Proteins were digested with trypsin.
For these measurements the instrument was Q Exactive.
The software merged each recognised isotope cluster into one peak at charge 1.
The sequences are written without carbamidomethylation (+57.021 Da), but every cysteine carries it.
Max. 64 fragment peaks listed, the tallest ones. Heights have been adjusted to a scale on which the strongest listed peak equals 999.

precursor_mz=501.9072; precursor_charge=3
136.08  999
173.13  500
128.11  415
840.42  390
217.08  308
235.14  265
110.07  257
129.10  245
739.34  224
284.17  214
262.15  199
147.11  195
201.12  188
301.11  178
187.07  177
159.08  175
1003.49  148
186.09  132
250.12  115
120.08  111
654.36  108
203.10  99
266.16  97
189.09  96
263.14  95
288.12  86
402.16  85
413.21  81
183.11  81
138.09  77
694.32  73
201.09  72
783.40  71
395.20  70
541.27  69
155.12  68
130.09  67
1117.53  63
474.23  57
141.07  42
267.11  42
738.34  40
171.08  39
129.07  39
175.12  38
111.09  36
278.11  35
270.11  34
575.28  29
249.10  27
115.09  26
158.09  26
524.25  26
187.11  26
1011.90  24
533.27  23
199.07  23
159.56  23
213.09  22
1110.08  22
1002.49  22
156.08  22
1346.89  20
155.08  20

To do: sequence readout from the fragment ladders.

The uncharged mass of the precursor at m/z 501.9072 (3+) is 1502.700 Da.

y series (read from the C-terminus; start 19.018, water plus a proton):
y1 147.11: +128.09 = K
y2 284.17: +137.06 = H
y3 413.21: +129.04 = E
y4 541.27: +128.06 = Q
y5 654.36: +113.09 = L/I
y6 783.40: +129.04 = E
y7 840.42: +57.02 = G
y8 1003.49: +163.07 = Y
y9 1117.53: +114.04 = N
Remaining mass between the last y ion and MH+: 386.18 = an unresolved gap

The steps fix <386.18>NYGELQEHK, where a mass stands for residues that they leave open. Mass does not tell L from I, so L stands for either.

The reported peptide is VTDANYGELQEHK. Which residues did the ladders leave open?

- VTDA: calculated 386.180, observed 386.18
Whole peptide: calculated 1502.700 Da, measured 1502.700.

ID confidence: very strong, 99%
Interpreted peaks:
* 136.08 = immonium Y
* 173.13 = a2
* 840.42 = y7
* 217.08 = TD internal
* 110.07 = immonium H
* 129.10 = y1-18
* 284.17 = y2
* 147.11 = y1
* 201.12 = b2
* 301.11 = DAN internal
* 187.07 = DA internal
* 159.08 = DA-28 internal
* 1003.49 = y8
* 186.09 = AN internal
* 250.12 = NY-28 internal
* 654.36 = y5
* 266.16 = y2-18
* 189.09 = TD-28 internal
* 288.12 = TDA internal
* 402.16 = TDAN internal
* 413.21 = y3
* 183.11 = b2-18
* 694.32 = y12-17^2+
* 783.40 = y6
* 395.20 = y3-18
* 541.27 = y4
* 130.09 = y1-17
* 1117.53 = y9
* 267.11 = EH internal
* 278.11 = NY internal
* 270.11 = TDA-18 internal
* 249.10 = EH-18 internal
* 158.09 = AN-28 internal
* 524.25 = y4-17
* 199.07 = TD-18 internal